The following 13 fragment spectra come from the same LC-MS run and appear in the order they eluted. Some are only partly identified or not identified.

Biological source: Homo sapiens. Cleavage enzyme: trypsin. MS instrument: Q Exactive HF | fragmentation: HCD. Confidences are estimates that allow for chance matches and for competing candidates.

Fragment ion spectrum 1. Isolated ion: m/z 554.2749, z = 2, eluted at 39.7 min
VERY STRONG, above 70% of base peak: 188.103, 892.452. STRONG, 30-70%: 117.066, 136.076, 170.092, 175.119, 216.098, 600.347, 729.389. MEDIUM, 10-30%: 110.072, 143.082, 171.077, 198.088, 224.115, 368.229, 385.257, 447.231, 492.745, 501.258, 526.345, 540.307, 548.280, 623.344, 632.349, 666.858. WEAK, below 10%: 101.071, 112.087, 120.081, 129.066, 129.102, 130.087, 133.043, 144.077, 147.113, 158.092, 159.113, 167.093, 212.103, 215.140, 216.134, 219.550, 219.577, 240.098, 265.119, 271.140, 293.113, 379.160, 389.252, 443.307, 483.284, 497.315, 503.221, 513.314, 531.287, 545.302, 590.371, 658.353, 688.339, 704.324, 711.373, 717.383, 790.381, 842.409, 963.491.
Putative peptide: (cam)-SAYESQPIR
How sure: probable
Formula: C47H74N14O17 | Calculated monoisotopic mass: 1106.5356 Da | Mass error: -0.4 ppm | Bonds covered: 7 of 8 | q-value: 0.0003
Fragment annotation: y(7)+ 892.452, a(2)+ 188.103, b(2)+ 216.098, y(5)+ 600.347, a(1)+ 117.066, y(6)+ 729.389, immonium Y 136.076, y(1)+ 175.119, y(3)+ 385.257, b(2)-H2O+ 198.088, y(3)-NH3+ 368.229, y(8)+ 963.491, internal YE 293.113, immonium Q 101.071, y(6)-H2O+ 711.373, internal YE-CO 265.119, immonium R-NH3 112.087, y(4)+ 513.314, y(1)-NH3+ 158.092, b(3)+ 379.160

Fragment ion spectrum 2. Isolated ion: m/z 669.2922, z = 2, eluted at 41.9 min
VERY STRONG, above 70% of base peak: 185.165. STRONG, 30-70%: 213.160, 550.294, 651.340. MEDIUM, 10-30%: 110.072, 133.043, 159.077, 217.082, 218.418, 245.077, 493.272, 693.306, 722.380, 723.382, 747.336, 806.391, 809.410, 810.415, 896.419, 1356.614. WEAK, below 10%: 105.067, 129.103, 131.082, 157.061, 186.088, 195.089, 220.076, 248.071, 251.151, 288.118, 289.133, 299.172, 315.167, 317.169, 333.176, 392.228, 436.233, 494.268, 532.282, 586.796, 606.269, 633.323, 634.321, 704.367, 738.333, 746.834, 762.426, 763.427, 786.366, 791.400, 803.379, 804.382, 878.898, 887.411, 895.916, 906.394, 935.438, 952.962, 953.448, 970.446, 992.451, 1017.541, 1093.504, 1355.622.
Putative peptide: DETGELSSADE(cam)K
How sure: possible
Fragment annotation: y(6)+ 693.306, b(2)+ 245.077, a(2)+ 217.082, y(7)+ 806.391, y(2)+ 333.176, y(5)+ 606.269, y(9)+ 992.451, y(2)-H2O+ 315.167, y(1)-H2O+ 129.103, y(10)+ 1093.504, y(8)+ 935.438

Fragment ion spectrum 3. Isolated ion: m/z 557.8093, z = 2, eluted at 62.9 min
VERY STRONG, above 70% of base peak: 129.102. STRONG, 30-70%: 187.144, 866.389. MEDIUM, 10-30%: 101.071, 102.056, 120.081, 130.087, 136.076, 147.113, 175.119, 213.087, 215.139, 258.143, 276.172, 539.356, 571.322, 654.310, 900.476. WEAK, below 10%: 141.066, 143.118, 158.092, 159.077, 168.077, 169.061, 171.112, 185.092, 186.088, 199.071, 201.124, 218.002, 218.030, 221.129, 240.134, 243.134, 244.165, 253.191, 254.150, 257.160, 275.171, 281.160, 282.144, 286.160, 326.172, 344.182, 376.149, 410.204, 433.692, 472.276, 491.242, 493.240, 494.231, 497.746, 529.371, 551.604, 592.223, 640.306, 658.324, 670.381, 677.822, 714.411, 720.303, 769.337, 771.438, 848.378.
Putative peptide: TLETVPLE(cam)R
How sure: likely
Fragment annotation: a(2)+ 187.144, y(4)+ 571.322, y(1)+ 175.119, y(7)+ 900.476, b(2)+ 215.139, immonium E 102.056, y(6)+ 771.438, b(3)+ 344.182, b(3)-H2O+ 326.172, y(5)+ 670.381, y(1)-NH3+ 158.092, y(4)++ 286.160

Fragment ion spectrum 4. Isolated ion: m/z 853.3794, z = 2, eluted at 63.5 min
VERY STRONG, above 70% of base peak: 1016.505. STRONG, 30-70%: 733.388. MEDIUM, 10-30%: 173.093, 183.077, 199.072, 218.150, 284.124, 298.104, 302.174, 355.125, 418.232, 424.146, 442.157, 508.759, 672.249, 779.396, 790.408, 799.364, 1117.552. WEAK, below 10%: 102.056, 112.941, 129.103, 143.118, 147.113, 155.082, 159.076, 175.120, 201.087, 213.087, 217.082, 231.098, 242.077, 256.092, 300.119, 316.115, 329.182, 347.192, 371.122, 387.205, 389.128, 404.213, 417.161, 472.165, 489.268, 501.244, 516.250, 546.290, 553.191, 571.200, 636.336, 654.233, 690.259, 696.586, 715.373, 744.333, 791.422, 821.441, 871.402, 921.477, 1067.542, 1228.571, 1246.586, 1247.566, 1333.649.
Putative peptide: EADGSETPE(cam)PFAAEAK
How sure: likely
Fragment annotation: y(9)+ 1016.505, y(7)+ 733.388, y(10)+ 1117.552, b(2)-H2O+ 183.077, internal SE-H2O 199.072, b(5)-H2O+ 442.157, b(7)-H2O+ 672.249, internal PE(cam) 284.124, b(3)-H2O+ 298.104, y(2)+ 218.150, y(4)+ 418.232, b(4)-H2O+ 355.125, y(9)++ 508.759, a(2)+ 173.093, y(5)+ 489.268, y(11)+ 1246.586, b(7)+ 690.259, y(3)-H2O+ 329.182, internal ET 231.098, b(2)+ 201.087, y(1)+ 147.113, internal PFAAE 516.250, b(6)-H2O+ 571.200, y(1)-H2O+ 129.103, internal PFAA 387.205, b(3)+ 316.115, internal ET-H2O 213.087, a(1)+ 102.056, internal DGSE 389.128, y(6)+ 636.336, y(3)+ 347.192, internal SE 217.082, y(14)-H2O++ 744.333, y(7)-H2O+ 715.373

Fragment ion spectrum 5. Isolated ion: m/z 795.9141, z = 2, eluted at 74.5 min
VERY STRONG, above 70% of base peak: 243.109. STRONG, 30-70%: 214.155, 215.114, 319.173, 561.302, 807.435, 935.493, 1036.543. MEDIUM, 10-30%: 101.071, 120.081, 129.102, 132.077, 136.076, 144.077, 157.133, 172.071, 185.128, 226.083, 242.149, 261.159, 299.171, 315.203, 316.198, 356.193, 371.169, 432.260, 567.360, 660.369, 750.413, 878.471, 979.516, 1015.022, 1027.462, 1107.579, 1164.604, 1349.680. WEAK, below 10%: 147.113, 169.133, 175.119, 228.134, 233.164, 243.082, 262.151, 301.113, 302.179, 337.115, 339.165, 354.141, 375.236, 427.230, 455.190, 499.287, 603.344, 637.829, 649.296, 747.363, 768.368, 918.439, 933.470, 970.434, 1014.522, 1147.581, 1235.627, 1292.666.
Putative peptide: AINQQTGAFVE(cam)ISR
How sure: likely
Fragment annotation: y(9)+ 1036.543, y(8)+ 935.493, y(6)+ 807.435, y(4)+ 561.302, y(7)+ 878.471, y(10)+ 1164.604, a(2)+ 157.133, immonium Q 101.071, b(2)+ 185.128, y(5)+ 660.369, internal INQ 356.193, b(3)+ 299.171, internal NQQ 371.169, immonium F 120.081, y(2)+ 262.151, y(11)-H2O++ 637.829, y(1)+ 175.119, y(11)+ 1292.666, b(4)+ 427.230, y(3)+ 375.236, y(10)-NH3+ 1147.581

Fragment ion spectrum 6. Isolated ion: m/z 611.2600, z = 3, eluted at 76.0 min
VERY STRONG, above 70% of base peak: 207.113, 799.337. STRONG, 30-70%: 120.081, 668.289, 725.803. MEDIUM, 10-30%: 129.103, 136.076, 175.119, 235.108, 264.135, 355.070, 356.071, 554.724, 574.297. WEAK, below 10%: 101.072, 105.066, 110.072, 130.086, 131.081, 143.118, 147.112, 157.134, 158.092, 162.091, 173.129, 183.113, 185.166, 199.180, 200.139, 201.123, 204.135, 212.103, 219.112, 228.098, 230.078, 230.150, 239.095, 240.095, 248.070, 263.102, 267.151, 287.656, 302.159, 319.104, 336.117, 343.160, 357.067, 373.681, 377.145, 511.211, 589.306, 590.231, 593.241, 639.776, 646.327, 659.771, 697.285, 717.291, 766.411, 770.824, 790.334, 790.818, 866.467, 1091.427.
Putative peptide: SFFDNISC(cam)DD(cam)NRER
How sure: likely
Other possibilities: SFFDNISC(cam)D(cam)DNRER - unlikely
Positional isomers that this scan does not fully resolve.
Fragment annotation under the best match: a(2)+ 207.113, y(12)++ 799.337, immonium F 120.081, y(10)++ 668.289, y(11)++ 725.803, b(2)+ 235.108, y(8)++ 554.724, y(1)+ 175.119, internal DN 230.078, internal FDN 377.145, y(4)++ 287.656, y(11)-NH3++ 717.291, internal FD 263.102, y(10)-NH3++ 659.771, y(12)-NH3++ 790.818, y(5)++ 373.681, internal SC(cam) 248.070, y(12)-H2O++ 790.334, y(1)-NH3+ 158.092, internal IS 201.123, y(7)++ 511.211, b(5)-H2O+ 593.241, internal DNI 343.160, y(8)-NH3+ 1091.427, internal IS-H2O 183.113, internal IS-CO 173.129

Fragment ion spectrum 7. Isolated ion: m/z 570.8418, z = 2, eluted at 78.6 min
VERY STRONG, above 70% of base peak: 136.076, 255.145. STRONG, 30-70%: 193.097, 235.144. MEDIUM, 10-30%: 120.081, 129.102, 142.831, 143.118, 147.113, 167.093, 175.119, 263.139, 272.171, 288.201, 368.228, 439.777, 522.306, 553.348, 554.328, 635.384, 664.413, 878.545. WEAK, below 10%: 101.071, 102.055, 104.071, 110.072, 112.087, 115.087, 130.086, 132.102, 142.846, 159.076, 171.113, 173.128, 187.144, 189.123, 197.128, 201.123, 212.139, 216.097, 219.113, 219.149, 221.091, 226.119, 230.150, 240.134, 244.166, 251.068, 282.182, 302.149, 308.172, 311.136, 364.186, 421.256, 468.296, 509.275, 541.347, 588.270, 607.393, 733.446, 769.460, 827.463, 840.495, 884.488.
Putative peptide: YVTILH(cam)LPK
How sure: possible
Fragment annotation: immonium Y 136.076, a(2)+ 235.144, y(1)-H2O+ 129.102, y(7)+ 878.545, internal TILH(cam) 522.306, b(2)+ 263.139, y(1)+ 147.113, y(7)++ 439.777, y(5)+ 664.413, internal ILH(cam) 421.256, y(2)+ 244.166, y(1)-NH3+ 130.086, immonium H 110.072, b(3)+ 364.186

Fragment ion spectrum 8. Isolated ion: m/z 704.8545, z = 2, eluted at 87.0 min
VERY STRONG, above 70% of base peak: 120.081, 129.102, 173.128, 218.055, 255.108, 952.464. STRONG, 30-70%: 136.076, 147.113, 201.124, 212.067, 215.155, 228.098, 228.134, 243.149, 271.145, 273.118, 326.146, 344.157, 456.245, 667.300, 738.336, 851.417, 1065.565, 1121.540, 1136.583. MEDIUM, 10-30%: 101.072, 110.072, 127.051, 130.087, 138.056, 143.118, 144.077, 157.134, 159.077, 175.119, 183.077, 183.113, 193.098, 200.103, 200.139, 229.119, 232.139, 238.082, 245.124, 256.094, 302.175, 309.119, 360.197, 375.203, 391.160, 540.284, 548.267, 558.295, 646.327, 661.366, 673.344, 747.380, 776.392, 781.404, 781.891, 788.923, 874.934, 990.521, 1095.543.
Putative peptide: (cam)-NTALTLAC(cam)FQGR
How sure: likely
Fragment annotation: b(2)-H2O+ 255.108, y(8)+ 952.464, immonium F 120.081, y(6)+ 738.336, y(10)+ 1136.583, y(9)+ 1065.565, y(7)+ 851.417, b(2)+ 273.118, b(3)-H2O+ 326.146, b(3)+ 344.157, y(5)+ 667.300, y(1)+ 175.119, b(2)-NH3+ 256.094, a(1)+ 144.077, immonium Q 101.072, y(3)+ 360.197, b(5)+ 558.295, y(2)+ 232.139, b(5)-H2O+ 540.284, a(2)+ 245.124

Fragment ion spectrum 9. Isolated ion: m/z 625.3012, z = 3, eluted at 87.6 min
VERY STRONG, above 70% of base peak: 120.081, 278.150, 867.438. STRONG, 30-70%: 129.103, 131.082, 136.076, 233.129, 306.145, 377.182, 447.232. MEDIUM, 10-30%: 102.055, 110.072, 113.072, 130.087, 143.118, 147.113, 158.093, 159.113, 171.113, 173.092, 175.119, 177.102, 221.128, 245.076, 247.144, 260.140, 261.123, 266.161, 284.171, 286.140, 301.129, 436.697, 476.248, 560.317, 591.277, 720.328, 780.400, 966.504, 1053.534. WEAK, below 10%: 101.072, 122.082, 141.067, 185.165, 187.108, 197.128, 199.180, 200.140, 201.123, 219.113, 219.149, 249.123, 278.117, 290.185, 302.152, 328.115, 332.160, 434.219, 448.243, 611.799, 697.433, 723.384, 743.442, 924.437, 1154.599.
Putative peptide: (cam)-TFAVDETSVSGYIYHK
How sure: likely
Fragment annotation: immonium F 120.081, a(2)+ 278.150, y(7)+ 867.438, b(3)+ 377.182, a(1)+ 131.082, y(1)-H2O+ 129.103, b(2)+ 306.145, immonium Y 136.076, y(3)+ 447.232, y(1)+ 147.113, y(2)+ 284.171, y(6)+ 780.400, internal AV-CO 143.118, internal DE 245.076, b(5)+ 591.277, y(9)+ 1053.534, y(2)-H2O+ 266.161, immonium H 110.072, b(4)+ 476.248, y(1)-NH3+ 130.087, internal YH 301.129, y(8)+ 966.504, b(6)+ 720.328, internal SV-CO 159.113, internal AV 171.113, y(4)+ 560.317, internal AVD 286.140, immonium E 102.055, internal FA 219.113, y(7)++ 434.219, y(5)+ 723.384, y(10)+ 1154.599, internal SV 187.108

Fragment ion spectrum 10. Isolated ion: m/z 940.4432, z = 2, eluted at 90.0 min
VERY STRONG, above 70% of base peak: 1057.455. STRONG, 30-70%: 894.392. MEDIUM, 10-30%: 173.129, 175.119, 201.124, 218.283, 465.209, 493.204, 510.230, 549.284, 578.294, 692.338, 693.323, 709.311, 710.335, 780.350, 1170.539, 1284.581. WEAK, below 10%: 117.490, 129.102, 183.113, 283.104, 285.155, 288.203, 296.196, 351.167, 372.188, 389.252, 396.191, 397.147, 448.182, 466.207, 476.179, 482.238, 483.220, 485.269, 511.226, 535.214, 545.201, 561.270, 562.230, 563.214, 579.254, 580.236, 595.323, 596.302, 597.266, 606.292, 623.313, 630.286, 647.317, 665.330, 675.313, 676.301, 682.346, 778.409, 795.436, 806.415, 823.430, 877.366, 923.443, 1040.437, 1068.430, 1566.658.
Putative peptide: LSLD(-h2o)GQNIYNAC(cam)C(cam)TLR
How sure: probable
Formula: C78H126N24O26S2 | Calculated monoisotopic mass: 1878.8717 Da | Mass error: +0.1 ppm | Bonds covered: 11 of 15 | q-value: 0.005
Fragment annotation: y(8)+ 1057.455, y(7)+ 894.392, y(6)+ 780.350, y(5)+ 709.311, b(7)-NH3+ 693.323, y(1)+ 175.119, y(9)+ 1170.539, y(10)+ 1284.581, y(4)+ 549.284, b(7)-H2O+ 692.338, b(2)+ 201.124, a(2)+ 173.129, b(6)-H2O+ 578.294, internal LD(-h2o)GQ 396.191, y(2)+ 288.203, y(8)-NH3+ 1040.437, y(3)+ 389.252, internal D(-h2o)GQN 397.147, b(2)-H2O+ 183.113, b(3)-H2O+ 296.196, internal D(-h2o)GQ 283.104, b(8)+ 823.430, b(6)+ 596.302, a(8)+ 795.436, y(7)-NH3+ 877.366

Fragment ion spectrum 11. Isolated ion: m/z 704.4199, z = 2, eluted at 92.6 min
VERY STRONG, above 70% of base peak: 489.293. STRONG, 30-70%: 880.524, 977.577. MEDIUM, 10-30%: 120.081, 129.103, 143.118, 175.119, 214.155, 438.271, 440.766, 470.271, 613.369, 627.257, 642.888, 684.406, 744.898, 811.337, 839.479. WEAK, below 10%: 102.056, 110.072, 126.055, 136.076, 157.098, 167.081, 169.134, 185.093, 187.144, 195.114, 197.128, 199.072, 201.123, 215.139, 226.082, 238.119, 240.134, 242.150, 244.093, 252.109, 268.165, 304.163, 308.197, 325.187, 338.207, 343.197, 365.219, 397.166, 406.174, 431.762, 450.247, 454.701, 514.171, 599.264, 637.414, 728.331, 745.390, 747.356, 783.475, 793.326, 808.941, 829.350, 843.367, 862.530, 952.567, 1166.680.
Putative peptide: (cam)-LATLLGLQAPPTR
How sure: likely
Fragment annotation: a(1)+ 143.118, y(1)+ 175.119, y(8)+ 839.479, y(4)+ 470.271, a(2)+ 214.155, b(4)-H2O+ 438.271, b(3)-H2O+ 325.187, y(11)+ 1166.680, y(9)+ 952.567, b(2)+ 242.150, b(3)+ 343.197

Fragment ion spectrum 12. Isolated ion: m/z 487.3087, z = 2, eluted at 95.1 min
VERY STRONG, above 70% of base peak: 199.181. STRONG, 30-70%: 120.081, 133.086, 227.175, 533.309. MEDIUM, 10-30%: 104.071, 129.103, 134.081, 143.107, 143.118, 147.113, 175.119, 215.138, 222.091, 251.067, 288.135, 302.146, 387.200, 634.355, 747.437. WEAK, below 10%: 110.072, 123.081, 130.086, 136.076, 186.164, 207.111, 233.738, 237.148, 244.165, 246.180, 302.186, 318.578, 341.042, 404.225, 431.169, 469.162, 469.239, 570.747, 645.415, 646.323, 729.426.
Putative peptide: LLLTPW(kyn)VK
How sure: probable
Formula: C48H80N10O11 | Calculated monoisotopic mass: 972.6008 Da | Mass error: +2.1 ppm | Bonds covered: 5 of 7 | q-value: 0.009
Fragment annotation: a(2)+ 199.181, y(4)+ 533.309, b(2)+ 227.175, y(6)+ 747.437, internal PW(kyn) 288.135, internal PW(kyn)V 387.200, y(5)+ 634.355, y(1)+ 147.113, y(1)-H2O+ 129.103, internal LT 215.138, y(2)+ 246.180, y(6)-H2O+ 729.426, y(1)-NH3+ 130.086

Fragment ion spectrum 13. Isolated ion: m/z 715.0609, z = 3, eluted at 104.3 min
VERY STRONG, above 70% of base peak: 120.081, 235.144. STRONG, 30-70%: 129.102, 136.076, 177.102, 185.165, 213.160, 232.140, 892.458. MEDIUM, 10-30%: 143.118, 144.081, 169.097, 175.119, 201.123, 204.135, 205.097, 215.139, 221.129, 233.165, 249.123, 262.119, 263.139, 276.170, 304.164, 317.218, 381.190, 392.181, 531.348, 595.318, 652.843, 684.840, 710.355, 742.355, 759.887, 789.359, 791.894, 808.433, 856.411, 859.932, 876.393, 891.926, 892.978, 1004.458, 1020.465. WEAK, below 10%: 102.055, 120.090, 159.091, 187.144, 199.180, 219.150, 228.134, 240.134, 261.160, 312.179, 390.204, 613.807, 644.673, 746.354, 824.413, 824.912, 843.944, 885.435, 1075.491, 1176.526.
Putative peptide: VIFPAAE(cam)DKDQDLITIIGK
How sure: unlikely
Other possibilities: VIFPAAEDKDQD(cam)LITIIGK - unlikely; VIFPAAED(cam)KDQDLITIIGK - unlikely; VIFPAAEDKD(cam)QDLITIIGK - unlikely
Positional isomers that this scan does not fully resolve.
Fragment annotation under the best match: immonium F 120.081, a(2)+ 185.165, b(2)+ 213.160, y(16)++ 892.458, y(1)-H2O+ 129.102, y(2)+ 204.135, y(16)+++ 595.318, y(3)+ 317.218, y(14)++ 808.433, y(5)+ 531.348, y(15)++ 843.944, internal PAA 240.134